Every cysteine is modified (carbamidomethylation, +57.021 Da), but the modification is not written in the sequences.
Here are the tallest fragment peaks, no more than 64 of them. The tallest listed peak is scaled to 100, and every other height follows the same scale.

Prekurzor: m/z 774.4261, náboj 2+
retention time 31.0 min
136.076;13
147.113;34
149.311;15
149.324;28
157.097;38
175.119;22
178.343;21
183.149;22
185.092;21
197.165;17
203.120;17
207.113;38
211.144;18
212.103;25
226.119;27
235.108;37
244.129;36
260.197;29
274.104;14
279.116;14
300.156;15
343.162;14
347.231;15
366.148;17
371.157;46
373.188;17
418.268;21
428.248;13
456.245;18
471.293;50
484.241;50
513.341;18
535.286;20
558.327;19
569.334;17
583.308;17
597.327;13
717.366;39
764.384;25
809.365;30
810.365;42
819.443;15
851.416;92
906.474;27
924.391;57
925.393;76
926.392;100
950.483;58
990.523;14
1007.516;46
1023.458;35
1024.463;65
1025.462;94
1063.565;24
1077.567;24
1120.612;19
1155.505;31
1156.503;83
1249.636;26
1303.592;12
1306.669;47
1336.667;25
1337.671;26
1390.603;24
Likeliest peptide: KIGEITSGGFSPNLK
Estimated confidence: near certain, 99%
Chemical formula: C69H114N18O22 | Monoisotopic mass: 1546.8355 Da | Precursor mass error: +1.4 ppm | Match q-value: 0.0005 | Cleavage: one end was not made by the enzyme
Peak labels:
136.076;13 unassigned
147.113;34 y1
149.311;15 unassigned
149.324;28 unassigned
157.097;38 unassigned
175.119;22 unassigned
178.343;21 unassigned
183.149;22 unassigned
185.092;21 unassigned
197.165;17 unassigned
203.120;17 unassigned
207.113;38 unassigned
211.144;18 unassigned
212.103;25 unassigned
226.119;27 unassigned
235.108;37 unassigned
244.129;36 unassigned
260.197;29 y2
274.104;14 unassigned
279.116;14 unassigned
300.156;15 unassigned
343.162;14 unassigned
347.231;15 unassigned
366.148;17 unassigned
371.157;46 unassigned
373.188;17 unassigned
418.268;21 unassigned
428.248;13 b4
456.245;18 unassigned
471.293;50 y4
484.241;50 unassigned
513.341;18 unassigned
535.286;20 unassigned
558.327;19 y5
569.334;17 unassigned
583.308;17 unassigned
597.327;13 unassigned
717.366;39 unassigned
764.384;25 unassigned
809.365;30 unassigned
810.365;42 unassigned
819.443;15 y8
851.416;92 unassigned
906.474;27 y9
924.391;57 unassigned
925.393;76 unassigned
926.392;100 unassigned
950.483;58 unassigned
990.523;14 b10
1007.516;46 y10
1023.458;35 unassigned
1024.463;65 unassigned
1025.462;94 unassigned
1063.565;24 unassigned
1077.567;24 b11
1120.612;19 y11
1155.505;31 unassigned
1156.503;83 unassigned
1249.636;26 y12
1303.592;12 unassigned
1306.669;47 y13
1336.667;25 unassigned
1337.671;26 unassigned
1390.603;24 unassigned

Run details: Organism: Arabidopsis thaliana. Sample conditions: material: whole seedlings; time: 11 days old. The digest was prepared with trypsin. Note that the data were acquired on Orbitrap Fusion Lumos with HCD fragmentation.